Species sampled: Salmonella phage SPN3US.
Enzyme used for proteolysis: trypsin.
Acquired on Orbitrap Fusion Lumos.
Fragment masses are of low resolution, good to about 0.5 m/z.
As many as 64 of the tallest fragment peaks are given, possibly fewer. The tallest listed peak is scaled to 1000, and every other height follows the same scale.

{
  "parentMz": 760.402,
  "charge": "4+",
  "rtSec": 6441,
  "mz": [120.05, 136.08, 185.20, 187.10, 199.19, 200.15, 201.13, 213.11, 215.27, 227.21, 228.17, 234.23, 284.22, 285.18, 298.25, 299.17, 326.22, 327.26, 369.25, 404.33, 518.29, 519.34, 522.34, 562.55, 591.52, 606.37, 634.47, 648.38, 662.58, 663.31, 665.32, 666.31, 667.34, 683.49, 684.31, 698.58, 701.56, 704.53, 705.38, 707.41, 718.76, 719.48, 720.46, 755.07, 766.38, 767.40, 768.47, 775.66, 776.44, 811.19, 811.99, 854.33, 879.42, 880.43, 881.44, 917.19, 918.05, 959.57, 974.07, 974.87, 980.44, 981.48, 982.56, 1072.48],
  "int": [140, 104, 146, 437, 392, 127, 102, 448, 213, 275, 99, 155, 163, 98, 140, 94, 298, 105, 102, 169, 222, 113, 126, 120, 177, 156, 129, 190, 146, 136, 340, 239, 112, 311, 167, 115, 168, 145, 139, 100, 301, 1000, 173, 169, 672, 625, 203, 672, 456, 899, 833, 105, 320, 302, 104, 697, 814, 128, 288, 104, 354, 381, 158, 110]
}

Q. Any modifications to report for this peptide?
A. No modification to report.

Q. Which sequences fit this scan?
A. ILYDDAEHHSIAALAPDLLTITFNGLSK (99%)

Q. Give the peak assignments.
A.
ion	m/z
Imm-F	120.05
Imm-Y	136.08
a2	199.19
b2	227.21
y2	234.23
y4	404.33
y5	518.29
b10^2	591.52
a6	663.31
y6	665.32
b12^2	683.49
b13^2	718.76
y7	766.38
b14^2	775.66
b15^2	811.19
y8	879.42
b17^2	917.19
y9	980.44

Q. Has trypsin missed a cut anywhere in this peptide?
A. No.

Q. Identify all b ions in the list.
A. b2, b10, b12, b13, b14, b15 and b17.

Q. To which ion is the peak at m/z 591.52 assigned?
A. m/z 591.52 represents b10^2, namely the first 10 residues (ILYDDAEHHS), charge 2+.